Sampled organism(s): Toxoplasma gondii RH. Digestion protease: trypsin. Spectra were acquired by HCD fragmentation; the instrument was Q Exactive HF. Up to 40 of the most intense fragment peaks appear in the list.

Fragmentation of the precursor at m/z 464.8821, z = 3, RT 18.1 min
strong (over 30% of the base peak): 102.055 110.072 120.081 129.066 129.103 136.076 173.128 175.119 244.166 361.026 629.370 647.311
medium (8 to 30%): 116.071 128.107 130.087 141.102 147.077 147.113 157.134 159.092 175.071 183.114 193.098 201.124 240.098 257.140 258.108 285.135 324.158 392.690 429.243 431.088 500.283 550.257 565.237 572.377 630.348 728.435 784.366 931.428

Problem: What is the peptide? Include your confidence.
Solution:
1) SSTWFHPSSNSR (secure)

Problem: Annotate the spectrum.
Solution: 110.072 is imm. H, 120.081 is imm. F, 147.077 is a2, 159.092 is imm. W, 175.071 is b2, 175.119 is y1, 258.108 is b3-H2O, 324.158 is y6++, 392.690 is y7++, 550.257 is y5, 647.311 is y6, 784.366 is y7, 931.428 is y8

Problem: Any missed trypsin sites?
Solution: There are none.